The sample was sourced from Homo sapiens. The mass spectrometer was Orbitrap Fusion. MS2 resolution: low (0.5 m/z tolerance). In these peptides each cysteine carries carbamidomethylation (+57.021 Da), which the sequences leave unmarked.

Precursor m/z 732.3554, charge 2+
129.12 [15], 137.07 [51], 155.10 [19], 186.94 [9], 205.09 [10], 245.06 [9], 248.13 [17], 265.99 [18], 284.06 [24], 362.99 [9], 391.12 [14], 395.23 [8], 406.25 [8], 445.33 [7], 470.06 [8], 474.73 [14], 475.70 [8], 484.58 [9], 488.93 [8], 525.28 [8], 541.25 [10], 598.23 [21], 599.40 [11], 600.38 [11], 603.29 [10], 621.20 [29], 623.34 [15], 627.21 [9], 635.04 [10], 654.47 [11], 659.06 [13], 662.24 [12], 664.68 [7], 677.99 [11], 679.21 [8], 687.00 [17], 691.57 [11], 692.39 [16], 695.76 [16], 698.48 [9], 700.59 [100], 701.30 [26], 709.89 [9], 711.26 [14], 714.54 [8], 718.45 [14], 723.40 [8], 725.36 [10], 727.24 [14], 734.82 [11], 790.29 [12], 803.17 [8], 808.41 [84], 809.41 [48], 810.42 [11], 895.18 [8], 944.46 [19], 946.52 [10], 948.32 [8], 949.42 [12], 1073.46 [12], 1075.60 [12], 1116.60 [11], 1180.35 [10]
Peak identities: 155.10 is y1 +K(+8) | 284.06 is y2 +E | 470.06 is y4 +GE | 541.25 is y5 +A | 598.23 is y6 +G | 711.26 is y7 +I | 808.41 is y8 +P | 944.46 is y9 +K(+8) | 1073.46 is y10 +E | 659.06 is y13^2+ +GGE | 205.09 is b2 +M(ox)G | 391.12 is b4 +GE | 1180.35 is b12 | 137.07 is y1-H2O | 395.23 is y3-H2O | 186.94 is b2-H2O | 362.99 is a4 | 723.40 is prec-H2O^2+ | 809.41 is y8 13C
Top candidate: M(ox)GGEEK(+8)PIGAGEEK(+8) [0.99]
Theoretical neutral mass: 1462.6945 Da | Cleavages seen: 11 of 13 | Neutral mass: 1462.696 Da | Stretches of unproven order: G3-E4, G11-E12